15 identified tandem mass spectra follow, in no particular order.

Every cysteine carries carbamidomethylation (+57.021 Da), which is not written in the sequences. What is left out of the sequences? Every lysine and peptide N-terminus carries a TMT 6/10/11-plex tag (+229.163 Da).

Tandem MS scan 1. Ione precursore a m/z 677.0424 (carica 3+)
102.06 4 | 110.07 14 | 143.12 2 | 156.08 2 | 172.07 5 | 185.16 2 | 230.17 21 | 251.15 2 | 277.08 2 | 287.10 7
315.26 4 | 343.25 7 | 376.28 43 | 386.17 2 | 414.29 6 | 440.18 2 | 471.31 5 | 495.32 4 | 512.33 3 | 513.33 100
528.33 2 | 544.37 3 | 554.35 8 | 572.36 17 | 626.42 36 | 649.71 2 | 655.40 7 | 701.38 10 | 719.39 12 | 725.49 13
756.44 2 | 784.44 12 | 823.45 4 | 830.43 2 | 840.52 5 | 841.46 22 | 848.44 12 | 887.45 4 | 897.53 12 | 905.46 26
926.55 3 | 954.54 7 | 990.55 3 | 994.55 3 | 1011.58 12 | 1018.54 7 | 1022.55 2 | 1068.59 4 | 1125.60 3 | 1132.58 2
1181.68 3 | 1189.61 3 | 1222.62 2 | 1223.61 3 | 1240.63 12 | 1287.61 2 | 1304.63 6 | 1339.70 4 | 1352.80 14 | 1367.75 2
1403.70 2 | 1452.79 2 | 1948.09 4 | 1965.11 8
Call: LAGTM[+15.9949]EGLNGDVIHK (near certain)
Theoretical neutral mass: 2028.1080 Da
Measured neutral mass: 2028.105 Da
Fragment matches: 102.06 Imm-E | 110.07 Imm-H | 172.07 int. NG | 230.17 intact tag | 251.15 int. IH | 277.08 int. M[+15.9949]E | 287.10 int. NGD | 315.26 a1 | 343.25 b1 | 376.28 y1 | 386.17 int. NGDV | 414.29 b2 | 471.31 b3 | 495.32 y2-18 | 513.33 y2 | 544.37 a4 | 554.35 b4-18 | 572.36 b4 | 626.42 y3 | 655.40 b5-64 | 701.38 b5-18 | 719.39 b5 | 725.49 y4 | 784.44 b6-64 | 830.43 b6-18 | 840.52 y5 | 841.46 b7-64 | 848.44 b6 | 887.45 b7-18 | 897.53 y6 | 905.46 b7 | 954.54 b8-64 | 990.55 a8 | 994.55 y7-17 | 1011.58 y7 | 1018.54 b8 | 1068.59 b9-64 | 1125.60 b10-64 | 1132.58 b9 | 1181.68 y9 | 1189.61 b10 | 1240.63 b11-64 | 1287.61 b11-17 | 1304.63 b11 | 1339.70 b12-64 | 1403.70 b12 | 1452.79 b13-64

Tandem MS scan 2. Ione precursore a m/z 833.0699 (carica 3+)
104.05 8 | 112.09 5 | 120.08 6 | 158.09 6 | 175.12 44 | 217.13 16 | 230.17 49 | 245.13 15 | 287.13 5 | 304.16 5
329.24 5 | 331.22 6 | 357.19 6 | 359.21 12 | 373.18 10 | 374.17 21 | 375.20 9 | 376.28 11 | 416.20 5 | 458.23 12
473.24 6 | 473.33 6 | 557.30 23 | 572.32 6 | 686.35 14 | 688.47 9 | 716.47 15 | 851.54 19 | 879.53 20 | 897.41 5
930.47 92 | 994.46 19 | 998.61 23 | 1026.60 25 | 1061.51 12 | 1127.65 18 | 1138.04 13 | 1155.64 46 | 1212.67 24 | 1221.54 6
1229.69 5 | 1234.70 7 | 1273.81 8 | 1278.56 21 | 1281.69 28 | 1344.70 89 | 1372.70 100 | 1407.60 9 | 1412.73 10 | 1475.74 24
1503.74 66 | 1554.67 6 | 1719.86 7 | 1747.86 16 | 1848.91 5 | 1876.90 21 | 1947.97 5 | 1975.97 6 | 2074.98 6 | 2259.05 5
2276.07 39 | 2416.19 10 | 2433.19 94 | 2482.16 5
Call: EKYFEGCMPFEVM[+15.9949]AER (near certain)
Theoretical neutral mass: 2496.1893 Da
Measured neutral mass: 2496.188 Da
Fragment matches: 104.05 Imm-M | 112.09 Imm-R-17 | 120.08 Imm-F | 158.09 y1-17 | 175.12 y1 | 217.13 int. PF-28 | 230.17 intact tag | 245.13 int. PF | 287.13 y2-17 | 304.16 y2 | 331.22 a1 | 357.19 y3-18 | 359.21 b1 | 374.17 int. PFE | 375.20 y3 | 458.23 y4-64 | 473.24 int. PFEV | 557.30 y5-64 | 686.35 y6-64 | 688.47 a2 | 716.47 b2 | 851.54 a3 | 879.53 b3 | 897.41 y7 | 930.47 y8-64 | 994.46 y8 | 998.61 a4 | 1026.60 b4 | 1061.51 y9-64 | 1127.65 a5 | 1155.64 b5 | 1212.67 b6 | 1221.54 y10-64 | 1278.56 y11-64 | 1344.70 a7 | 1372.70 b7 | 1407.60 y12-64 | 1475.74 a8 | 1503.74 b8 | 1554.67 y13-64 | 1719.86 a10 | 1747.86 b10 | 1848.91 a11 | 1876.90 b11 | 1947.97 a12 | 1975.97 b12 | 2074.98 y15-64

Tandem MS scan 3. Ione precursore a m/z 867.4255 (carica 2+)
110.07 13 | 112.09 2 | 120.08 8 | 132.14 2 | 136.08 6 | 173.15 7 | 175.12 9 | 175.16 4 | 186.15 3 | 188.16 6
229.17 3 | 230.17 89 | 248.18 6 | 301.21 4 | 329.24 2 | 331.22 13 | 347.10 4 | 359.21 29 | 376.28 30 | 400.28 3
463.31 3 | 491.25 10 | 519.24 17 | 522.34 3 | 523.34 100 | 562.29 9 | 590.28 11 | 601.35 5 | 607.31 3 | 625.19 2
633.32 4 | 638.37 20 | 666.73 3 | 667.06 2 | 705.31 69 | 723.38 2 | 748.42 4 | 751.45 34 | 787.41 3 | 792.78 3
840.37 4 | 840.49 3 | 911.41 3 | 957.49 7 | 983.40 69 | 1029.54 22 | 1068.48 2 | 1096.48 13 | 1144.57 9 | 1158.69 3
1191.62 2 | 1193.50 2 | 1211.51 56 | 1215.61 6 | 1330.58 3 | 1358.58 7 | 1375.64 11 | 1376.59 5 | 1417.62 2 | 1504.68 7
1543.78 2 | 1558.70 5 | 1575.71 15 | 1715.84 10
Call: ECADYDIDFK (near certain)
Theoretical neutral mass: 1732.8384 Da
Measured neutral mass: 1732.836 Da
Fragment matches: 120.08 Imm-F | 136.08 Imm-Y | 230.17 intact tag | 331.22 a1 | 347.10 int. CAD | 359.21 b1 | 376.28 y1 | 491.25 a2 | 519.24 b2 | 523.34 y2 | 562.29 a3 | 590.28 b3 | 638.37 y3 | 705.31 b4 | 751.45 y4 | 983.40 b6 | 1029.54 y6 | 1068.48 a7 | 1096.48 b7 | 1144.57 y7 | 1193.50 b8-18 | 1211.51 b8 | 1215.61 y8 | 1330.58 a9 | 1358.58 b9 | 1375.64 y9

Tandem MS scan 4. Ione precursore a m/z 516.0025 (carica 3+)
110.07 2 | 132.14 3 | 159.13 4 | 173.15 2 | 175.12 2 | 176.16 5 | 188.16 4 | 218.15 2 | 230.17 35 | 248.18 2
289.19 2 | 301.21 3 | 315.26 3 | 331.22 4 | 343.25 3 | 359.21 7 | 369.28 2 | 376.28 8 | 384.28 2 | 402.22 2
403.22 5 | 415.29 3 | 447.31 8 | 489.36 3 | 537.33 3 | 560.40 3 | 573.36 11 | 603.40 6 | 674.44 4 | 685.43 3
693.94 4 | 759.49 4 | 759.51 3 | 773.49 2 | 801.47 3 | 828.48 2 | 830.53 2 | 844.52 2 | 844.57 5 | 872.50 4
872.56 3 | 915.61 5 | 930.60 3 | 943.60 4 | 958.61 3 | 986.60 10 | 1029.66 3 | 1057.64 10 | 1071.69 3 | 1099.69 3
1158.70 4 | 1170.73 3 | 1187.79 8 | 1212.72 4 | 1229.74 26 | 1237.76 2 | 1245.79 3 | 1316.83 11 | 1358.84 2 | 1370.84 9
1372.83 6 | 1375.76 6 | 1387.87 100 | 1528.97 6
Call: EKAQAIAK (very likely)
Theoretical neutral mass: 1544.9859 Da
Measured neutral mass: 1544.986 Da
Fragment matches: 230.17 intact tag | 331.22 a1 | 359.21 b1 | 376.28 y1 | 447.31 y2 | 560.40 y3 | 759.49 y5 | 759.51 a3 | 830.53 y6 | 958.61 a5 | 986.60 b5 | 1071.69 a6 | 1099.69 b6 | 1170.73 b7 | 1187.79 y7

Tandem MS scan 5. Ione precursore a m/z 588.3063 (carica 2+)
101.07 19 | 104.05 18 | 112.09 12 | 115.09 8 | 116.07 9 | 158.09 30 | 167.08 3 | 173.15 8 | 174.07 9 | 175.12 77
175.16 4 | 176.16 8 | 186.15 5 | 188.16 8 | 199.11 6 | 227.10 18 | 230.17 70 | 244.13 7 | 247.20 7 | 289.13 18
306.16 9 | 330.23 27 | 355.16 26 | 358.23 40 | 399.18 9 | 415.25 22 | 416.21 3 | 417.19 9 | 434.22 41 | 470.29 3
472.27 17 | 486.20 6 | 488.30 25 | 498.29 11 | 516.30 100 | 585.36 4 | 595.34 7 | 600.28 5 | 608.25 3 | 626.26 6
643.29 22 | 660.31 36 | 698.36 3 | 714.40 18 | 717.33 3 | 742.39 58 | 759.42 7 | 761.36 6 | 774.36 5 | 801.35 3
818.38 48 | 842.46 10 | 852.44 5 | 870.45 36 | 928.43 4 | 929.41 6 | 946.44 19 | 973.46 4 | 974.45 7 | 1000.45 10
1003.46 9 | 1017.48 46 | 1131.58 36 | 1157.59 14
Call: QGTPEQMR (near certain)
Theoretical neutral mass: 1174.5967 Da
Measured neutral mass: 1174.598 Da
Fragment matches: 101.07 Imm-Q | 104.05 Imm-M | 112.09 Imm-R-17 | 158.09 y1-17 | 175.12 y1 | 199.11 int. TP | 227.10 int. PE | 230.17 intact tag | 289.13 y2-17 | 306.16 y2 | 330.23 a1 | 355.16 int. PEQ | 358.23 b1 | 415.25 b2 | 416.21 y3-18 | 417.19 y3-17 | 434.22 y3 | 486.20 int. PEQM | 488.30 a3 | 498.29 b3-18 | 516.30 b3 | 595.34 b4-18 | 643.29 y5-17 | 660.31 y5 | 714.40 a5 | 742.39 b5 | 761.36 y6 | 801.35 y7-17 | 818.38 y7 | 842.46 a6 | 852.44 b6-18 | 870.45 b6

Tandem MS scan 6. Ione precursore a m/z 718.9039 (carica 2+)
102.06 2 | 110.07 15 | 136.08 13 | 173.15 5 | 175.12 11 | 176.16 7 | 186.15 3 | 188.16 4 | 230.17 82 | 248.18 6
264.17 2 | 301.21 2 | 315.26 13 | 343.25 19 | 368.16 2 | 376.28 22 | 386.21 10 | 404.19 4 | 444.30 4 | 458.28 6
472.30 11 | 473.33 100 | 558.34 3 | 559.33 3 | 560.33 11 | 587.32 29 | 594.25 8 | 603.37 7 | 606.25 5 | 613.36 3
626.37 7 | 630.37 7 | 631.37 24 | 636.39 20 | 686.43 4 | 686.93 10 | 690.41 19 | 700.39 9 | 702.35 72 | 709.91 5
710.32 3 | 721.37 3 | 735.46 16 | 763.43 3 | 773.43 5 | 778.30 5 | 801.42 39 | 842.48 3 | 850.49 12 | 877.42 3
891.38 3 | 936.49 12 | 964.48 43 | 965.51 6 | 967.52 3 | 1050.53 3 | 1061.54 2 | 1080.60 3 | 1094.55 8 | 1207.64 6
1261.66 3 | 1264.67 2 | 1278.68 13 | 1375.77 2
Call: LEDDVYPK (near certain)
Theoretical neutral mass: 1435.7964 Da
Measured neutral mass: 1435.793 Da
Fragment matches: 102.06 Imm-E | 136.08 Imm-Y | 230.17 intact tag | 315.26 a1 | 343.25 b1 | 376.28 y1 | 444.30 a2 | 472.30 b2 | 473.33 y2 | 559.33 a3 | 587.32 b3 | 636.39 y3 | 702.35 b4 | 709.91 precursor-18^2 | 735.46 y4 | 773.43 a5 | 801.42 b5 | 850.49 y5 | 936.49 a6 | 964.48 b6 | 965.51 y6 | 1061.54 b7 | 1094.55 y7

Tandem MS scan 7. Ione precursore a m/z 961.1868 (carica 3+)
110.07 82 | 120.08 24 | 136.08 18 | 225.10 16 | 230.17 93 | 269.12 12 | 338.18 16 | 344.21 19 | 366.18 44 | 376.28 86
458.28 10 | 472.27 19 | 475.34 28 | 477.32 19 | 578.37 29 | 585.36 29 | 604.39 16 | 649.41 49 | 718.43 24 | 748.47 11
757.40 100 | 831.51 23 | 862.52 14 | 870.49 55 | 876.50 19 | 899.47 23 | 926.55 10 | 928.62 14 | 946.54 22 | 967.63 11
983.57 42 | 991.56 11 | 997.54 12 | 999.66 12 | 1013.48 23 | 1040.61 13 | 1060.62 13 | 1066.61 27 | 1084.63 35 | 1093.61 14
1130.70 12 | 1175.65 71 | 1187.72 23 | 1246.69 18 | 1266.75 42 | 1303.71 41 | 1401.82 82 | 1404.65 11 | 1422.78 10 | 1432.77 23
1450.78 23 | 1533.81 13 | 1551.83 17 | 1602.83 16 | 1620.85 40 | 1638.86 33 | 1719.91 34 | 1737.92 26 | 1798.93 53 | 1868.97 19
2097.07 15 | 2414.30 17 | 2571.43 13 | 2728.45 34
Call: NQLGDLLTPPGNPQNFDLNEVK (near certain)
Theoretical neutral mass: 2880.5387 Da
Measured neutral mass: 2880.539 Da
Fragment matches: 120.08 Imm-F | 230.17 intact tag | 269.12 int. PGN | 344.21 b1 | 366.18 int. PPGN | 376.28 y1 | 472.27 b2 | 475.34 y2 | 585.36 b3 | 604.39 y3 | 718.43 y4 | 757.40 b5 | 831.51 y5 | 870.49 b6 | 899.47 y14^2 | 946.54 y6 | 983.57 b7 | 997.54 y16-18^2 | 1066.61 b8-18 | 1084.63 b8 | 1093.61 y7 | 1432.77 y10

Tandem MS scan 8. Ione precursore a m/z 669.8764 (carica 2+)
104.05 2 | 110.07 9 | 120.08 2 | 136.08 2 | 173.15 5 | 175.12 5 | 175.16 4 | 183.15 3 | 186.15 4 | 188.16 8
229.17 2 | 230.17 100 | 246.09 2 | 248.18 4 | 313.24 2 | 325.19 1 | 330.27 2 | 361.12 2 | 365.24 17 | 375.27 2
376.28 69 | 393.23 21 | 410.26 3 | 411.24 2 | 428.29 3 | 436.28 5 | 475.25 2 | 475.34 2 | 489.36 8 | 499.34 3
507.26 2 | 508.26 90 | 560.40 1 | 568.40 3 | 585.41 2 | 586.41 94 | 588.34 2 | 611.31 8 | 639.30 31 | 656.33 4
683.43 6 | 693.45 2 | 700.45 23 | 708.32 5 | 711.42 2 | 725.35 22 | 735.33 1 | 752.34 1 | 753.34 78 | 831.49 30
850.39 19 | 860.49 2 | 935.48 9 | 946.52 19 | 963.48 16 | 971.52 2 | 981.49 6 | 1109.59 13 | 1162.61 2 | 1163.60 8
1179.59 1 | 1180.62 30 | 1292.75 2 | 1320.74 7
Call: YDMNPIK (near certain)
Theoretical neutral mass: 1337.7419 Da
Measured neutral mass: 1337.738 Da
Fragment matches: 104.05 Imm-M | 136.08 Imm-Y | 230.17 intact tag | 246.09 int. MN | 325.19 int. NPI | 361.12 int. DMN | 365.24 a1 | 376.28 y1 | 393.23 b1 | 489.36 y2 | 508.26 b2 | 568.40 y3-18 | 586.41 y3 | 611.31 a3 | 639.30 b3 | 683.43 y4-17 | 700.45 y4 | 725.35 a4 | 735.33 b4-18 | 753.34 b4 | 831.49 y5 | 850.39 b5 | 935.48 a6 | 946.52 y6 | 963.48 b6

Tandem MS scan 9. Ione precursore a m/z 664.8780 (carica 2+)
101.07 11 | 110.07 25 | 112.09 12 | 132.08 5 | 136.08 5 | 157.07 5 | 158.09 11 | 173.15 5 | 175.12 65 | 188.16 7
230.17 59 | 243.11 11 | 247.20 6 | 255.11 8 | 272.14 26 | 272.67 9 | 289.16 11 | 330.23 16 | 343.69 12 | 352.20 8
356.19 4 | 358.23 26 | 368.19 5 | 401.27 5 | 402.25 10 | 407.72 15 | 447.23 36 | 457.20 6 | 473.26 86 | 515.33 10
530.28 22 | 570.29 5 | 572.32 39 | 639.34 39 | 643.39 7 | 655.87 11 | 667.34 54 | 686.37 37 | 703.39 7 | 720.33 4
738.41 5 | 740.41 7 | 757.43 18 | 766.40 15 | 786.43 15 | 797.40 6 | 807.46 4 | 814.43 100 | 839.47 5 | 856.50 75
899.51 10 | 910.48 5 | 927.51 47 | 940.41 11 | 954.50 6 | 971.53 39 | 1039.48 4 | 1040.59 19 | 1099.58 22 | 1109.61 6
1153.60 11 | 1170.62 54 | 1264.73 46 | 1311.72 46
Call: QDVNQIINR (near certain)
Theoretical neutral mass: 1327.7411 Da
Measured neutral mass: 1327.741 Da
Fragment matches: 101.07 Imm-Q | 112.09 Imm-R-17 | 158.09 y1-17 | 175.12 y1 | 230.17 intact tag | 243.11 int. NQ | 272.14 y2-17 | 289.16 y2 | 330.23 a1 | 356.19 int. NQI | 358.23 b1 | 402.25 y3 | 457.20 int. DVNQ | 473.26 b2 | 515.33 y4 | 572.32 b3 | 643.39 y5 | 655.87 precursor-18^2 | 686.37 b4 | 740.41 y6-17 | 757.43 y6 | 786.43 a5 | 797.40 b5-17 | 814.43 b5 | 839.47 y7-17 | 856.50 y7 | 899.51 a6 | 910.48 b6-17 | 927.51 b6 | 954.50 y8-17 | 971.53 y8 | 1040.59 b7

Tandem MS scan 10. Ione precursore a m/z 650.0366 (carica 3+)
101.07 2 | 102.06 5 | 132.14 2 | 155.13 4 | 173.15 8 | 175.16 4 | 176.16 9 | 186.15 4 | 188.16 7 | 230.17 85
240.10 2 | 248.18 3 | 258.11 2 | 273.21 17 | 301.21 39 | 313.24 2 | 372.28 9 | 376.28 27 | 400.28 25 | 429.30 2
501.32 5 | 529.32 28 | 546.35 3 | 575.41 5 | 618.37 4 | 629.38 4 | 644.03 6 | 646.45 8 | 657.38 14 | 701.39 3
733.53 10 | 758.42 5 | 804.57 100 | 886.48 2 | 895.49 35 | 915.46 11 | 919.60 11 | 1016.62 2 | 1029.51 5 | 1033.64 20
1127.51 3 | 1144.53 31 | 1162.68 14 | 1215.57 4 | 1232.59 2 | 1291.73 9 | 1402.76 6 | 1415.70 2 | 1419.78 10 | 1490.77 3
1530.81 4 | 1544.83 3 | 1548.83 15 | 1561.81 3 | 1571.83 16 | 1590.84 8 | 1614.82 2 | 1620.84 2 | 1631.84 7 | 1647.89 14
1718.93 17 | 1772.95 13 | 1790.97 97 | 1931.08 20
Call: AVEQEENDAKK (near certain)
Theoretical neutral mass: 1947.0882 Da
Measured neutral mass: 1947.088 Da
Fragment matches: 101.07 Imm-Q | 102.06 Imm-E | 230.17 intact tag | 240.10 int. EQ-18 | 258.11 int. EQ | 273.21 a1 | 301.21 b1 | 372.28 a2 | 376.28 y1 | 400.28 b2 | 429.30 int. AK | 501.32 a3 | 529.32 b3 | 629.38 a4 | 644.03 precursor-18^3 | 657.38 b4 | 701.39 y8-18^2 | 733.53 y2 | 804.57 y3 | 915.46 b6 | 919.60 y4 | 1016.62 y5-17 | 1029.51 b7 | 1033.64 y5 | 1127.51 b8-17 | 1144.53 b8 | 1162.68 y6 | 1215.57 b9 | 1291.73 y7 | 1402.76 y8-17 | 1419.78 y8 | 1530.81 y9-18 | 1548.83 y9 | 1647.89 y10

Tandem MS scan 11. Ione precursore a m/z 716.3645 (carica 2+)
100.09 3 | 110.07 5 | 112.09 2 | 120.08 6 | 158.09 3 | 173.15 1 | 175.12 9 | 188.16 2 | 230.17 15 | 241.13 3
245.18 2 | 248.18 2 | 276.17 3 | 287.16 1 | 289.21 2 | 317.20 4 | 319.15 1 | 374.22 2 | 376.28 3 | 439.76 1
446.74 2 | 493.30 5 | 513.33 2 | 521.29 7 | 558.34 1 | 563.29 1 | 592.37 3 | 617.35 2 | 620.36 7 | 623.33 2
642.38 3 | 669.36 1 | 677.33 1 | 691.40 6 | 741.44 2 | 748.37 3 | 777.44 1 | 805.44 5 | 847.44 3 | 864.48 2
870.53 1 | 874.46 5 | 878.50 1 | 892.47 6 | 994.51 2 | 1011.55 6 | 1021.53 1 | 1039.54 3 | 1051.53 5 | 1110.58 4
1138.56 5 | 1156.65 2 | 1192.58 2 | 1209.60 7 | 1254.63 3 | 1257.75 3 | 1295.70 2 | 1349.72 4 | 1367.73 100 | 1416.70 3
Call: SGFVANSFAM[+15.9949]R (near certain)
Theoretical neutral mass: 1430.7179 Da
Measured neutral mass: 1430.714 Da
Fragment matches: 112.09 Imm-R-17 | 120.08 Imm-F | 158.09 y1-17 | 175.12 y1 | 230.17 intact tag | 289.21 a1 | 317.20 b1 | 374.22 b2 | 493.30 a3 | 521.29 b3 | 563.29 y5-64 | 592.37 a4 | 620.36 b4 | 677.33 y6-64 | 691.40 b5 | 748.37 y7-64 | 777.44 a6 | 805.44 b6 | 847.44 y8-64 | 864.48 a7 | 874.46 b7-18 | 892.47 b7 | 994.51 y9-64 | 1011.55 a8 | 1021.53 b8-18 | 1039.54 b8 | 1051.53 y10-64 | 1110.58 b9

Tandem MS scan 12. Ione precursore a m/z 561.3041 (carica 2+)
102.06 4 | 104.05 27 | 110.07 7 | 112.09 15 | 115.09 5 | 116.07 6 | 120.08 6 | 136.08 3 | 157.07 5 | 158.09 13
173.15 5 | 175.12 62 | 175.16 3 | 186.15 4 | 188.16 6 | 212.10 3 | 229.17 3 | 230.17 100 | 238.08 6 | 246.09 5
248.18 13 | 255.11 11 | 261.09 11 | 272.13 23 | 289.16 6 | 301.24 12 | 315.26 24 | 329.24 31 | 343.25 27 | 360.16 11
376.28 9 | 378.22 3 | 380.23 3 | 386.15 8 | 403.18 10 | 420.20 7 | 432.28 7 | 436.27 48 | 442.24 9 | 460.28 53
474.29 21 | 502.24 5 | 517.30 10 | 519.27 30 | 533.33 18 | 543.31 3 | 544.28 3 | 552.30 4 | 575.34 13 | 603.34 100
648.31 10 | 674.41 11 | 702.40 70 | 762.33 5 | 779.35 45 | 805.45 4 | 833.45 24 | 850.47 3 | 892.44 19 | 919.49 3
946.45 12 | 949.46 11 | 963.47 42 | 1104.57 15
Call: IMEVMNR (near certain)
Theoretical neutral mass: 1120.5936 Da
Measured neutral mass: 1120.594 Da
Fragment matches: 102.06 Imm-E | 104.05 Imm-M | 112.09 Imm-R-17 | 158.09 y1-17 | 175.12 y1 | 230.17 intact tag | 246.09 int. MN | 261.09 int. ME | 272.13 y2-17 | 289.16 y2 | 315.26 a1 | 343.25 b1 | 360.16 int. MEV | 403.18 y3-17 | 420.20 y3 | 474.29 b2 | 502.24 y4-17 | 519.27 y4 | 552.30 precursor-18^2 | 575.34 a3 | 603.34 b3 | 648.31 y5 | 674.41 a4 | 702.40 b4 | 762.33 y6-17 | 779.35 y6 | 805.45 a5 | 833.45 b5

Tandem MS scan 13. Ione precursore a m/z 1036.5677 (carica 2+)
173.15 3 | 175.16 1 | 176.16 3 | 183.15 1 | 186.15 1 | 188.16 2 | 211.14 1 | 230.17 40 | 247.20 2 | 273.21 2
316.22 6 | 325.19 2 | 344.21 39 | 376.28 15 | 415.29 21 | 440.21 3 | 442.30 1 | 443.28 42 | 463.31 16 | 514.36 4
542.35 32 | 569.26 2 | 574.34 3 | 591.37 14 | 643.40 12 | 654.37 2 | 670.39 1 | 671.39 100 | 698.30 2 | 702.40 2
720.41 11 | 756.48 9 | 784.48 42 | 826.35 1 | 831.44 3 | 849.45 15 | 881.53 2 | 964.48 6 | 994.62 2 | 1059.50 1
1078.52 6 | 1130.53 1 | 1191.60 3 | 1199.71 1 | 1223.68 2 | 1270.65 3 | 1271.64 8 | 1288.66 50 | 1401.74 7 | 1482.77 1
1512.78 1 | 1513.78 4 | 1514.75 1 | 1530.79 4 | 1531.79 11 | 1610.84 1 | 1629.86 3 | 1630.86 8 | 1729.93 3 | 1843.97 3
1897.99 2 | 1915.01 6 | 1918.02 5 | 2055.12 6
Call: NVVEIPLNDEEQSK (near certain)
Theoretical neutral mass: 2071.1203 Da
Measured neutral mass: 2071.121 Da
Fragment matches: 183.15 int. IP-28 | 211.14 int. IP | 230.17 intact tag | 316.22 a1 | 325.19 int. PLN | 344.21 b1 | 376.28 y1 | 415.29 a2 | 440.21 int. PLND | 443.28 b2 | 463.31 y2 | 514.36 a3 | 542.35 b3 | 569.26 int. PLNDE | 574.34 y3-17 | 591.37 y3 | 643.40 a4 | 654.37 b4-17 | 671.39 b4 | 698.30 int. PLNDEE | 702.40 y4-18 | 720.41 y4 | 756.48 a5 | 784.48 b5 | 831.44 y5-18 | 849.45 y5 | 881.53 b6 | 964.48 y6 | 994.62 b7 | 1078.52 y7 | 1191.60 y8 | 1223.68 b9 | 1270.65 y9-18 | 1271.64 y9-17 | 1288.66 y9 | 1401.74 y10 | 1512.78 y11-18 | 1530.79 y11 | 1629.86 y12

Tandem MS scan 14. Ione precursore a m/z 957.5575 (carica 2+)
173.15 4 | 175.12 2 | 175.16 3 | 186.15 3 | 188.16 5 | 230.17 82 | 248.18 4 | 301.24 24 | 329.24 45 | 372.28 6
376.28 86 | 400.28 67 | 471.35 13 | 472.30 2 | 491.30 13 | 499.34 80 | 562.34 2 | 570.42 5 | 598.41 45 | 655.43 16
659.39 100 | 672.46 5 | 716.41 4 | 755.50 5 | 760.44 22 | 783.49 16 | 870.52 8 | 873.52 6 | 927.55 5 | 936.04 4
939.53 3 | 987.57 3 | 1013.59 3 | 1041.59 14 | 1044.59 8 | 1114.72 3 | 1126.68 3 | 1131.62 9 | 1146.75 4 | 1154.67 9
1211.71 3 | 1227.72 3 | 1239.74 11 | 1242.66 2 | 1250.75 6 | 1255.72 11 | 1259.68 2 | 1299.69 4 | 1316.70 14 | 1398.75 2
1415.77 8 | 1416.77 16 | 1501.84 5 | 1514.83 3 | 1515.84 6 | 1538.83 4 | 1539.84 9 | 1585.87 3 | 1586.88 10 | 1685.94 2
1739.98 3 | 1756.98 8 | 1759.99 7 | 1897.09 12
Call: VAVVGQSGNLTPADK (near certain)
Theoretical neutral mass: 1913.0988 Da
Measured neutral mass: 1913.100 Da
Fragment matches: 230.17 intact tag | 301.24 a1 | 329.24 b1 | 372.28 a2 | 376.28 y1 | 400.28 b2 | 471.35 a3 | 491.30 y2 | 499.34 b3 | 562.34 y3 | 570.42 a4 | 598.41 b4 | 655.43 b5 | 659.39 y4 | 755.50 a6 | 760.44 y5 | 783.49 b6 | 870.52 b7 | 873.52 y6 | 927.55 b8 | 987.57 y7 | 1013.59 a9 | 1041.59 b9 | 1044.59 y8 | 1126.68 a10 | 1131.62 y9 | 1154.67 b10 | 1227.72 a11 | 1242.66 y10-17 | 1255.72 b11 | 1259.68 y10 | 1316.70 y11 | 1398.75 y12-17 | 1415.77 y12 | 1514.83 y13 | 1538.83 b14 | 1585.87 y14

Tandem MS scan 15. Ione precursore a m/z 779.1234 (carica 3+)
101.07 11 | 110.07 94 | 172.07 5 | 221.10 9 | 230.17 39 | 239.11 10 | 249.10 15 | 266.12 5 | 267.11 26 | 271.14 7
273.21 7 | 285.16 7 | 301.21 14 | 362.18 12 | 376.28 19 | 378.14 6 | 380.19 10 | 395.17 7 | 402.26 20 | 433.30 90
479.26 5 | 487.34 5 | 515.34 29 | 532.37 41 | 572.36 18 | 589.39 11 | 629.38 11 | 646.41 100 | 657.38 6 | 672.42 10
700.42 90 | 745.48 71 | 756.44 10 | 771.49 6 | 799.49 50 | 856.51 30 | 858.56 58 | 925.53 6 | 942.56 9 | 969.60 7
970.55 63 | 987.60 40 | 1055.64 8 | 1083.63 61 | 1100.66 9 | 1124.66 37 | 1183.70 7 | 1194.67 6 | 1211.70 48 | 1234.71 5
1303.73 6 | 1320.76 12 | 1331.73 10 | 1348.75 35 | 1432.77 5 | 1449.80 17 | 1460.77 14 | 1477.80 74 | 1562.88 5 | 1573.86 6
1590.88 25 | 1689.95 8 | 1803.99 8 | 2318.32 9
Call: ATIGQVGNLQHELVNVGK (near certain)
Theoretical neutral mass: 2334.3425 Da
Measured neutral mass: 2334.348 Da
Fragment matches: 101.07 Imm-Q | 110.07 Imm-H | 172.07 int. GN | 230.17 intact tag | 239.11 int. HE-28 | 249.10 int. HE-18 | 266.12 int. QH | 267.11 int. HE | 271.14 int. VGN | 273.21 a1 | 285.16 int. GQV | 301.21 b1 | 362.18 int. HEL-18 | 376.28 y1 | 380.19 int. HEL | 395.17 int. QHE | 402.26 b2 | 433.30 y2 | 479.26 int. HELV | 487.34 a3 | 515.34 b3 | 532.37 y3 | 572.36 b4 | 629.38 y4-17 | 646.41 y4 | 672.42 a5 | 700.42 b5 | 745.48 y5 | 771.49 a6 | 799.49 b6 | 856.51 b7 | 858.56 y6 | 942.56 a8 | 969.60 y7-18 | 970.55 b8 | 987.60 y7 | 1055.64 a9 | 1083.63 b9 | 1124.66 y8 | 1183.70 a10 | 1194.67 b10-17 | 1211.70 b10 | 1234.71 y9-18 | 1320.76 a11 | 1331.73 b11-17 | 1348.75 b11 | 1449.80 a12 | 1460.77 b12-17 | 1477.80 b12 | 1562.88 a13 | 1573.86 b13-17 | 1590.88 b13 | 1689.95 b14 | 1803.99 b15

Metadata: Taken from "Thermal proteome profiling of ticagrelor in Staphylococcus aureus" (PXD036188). The sample derives from Staphylococcus aureus. The protease here was trypsin. Acquired on Q Exactive.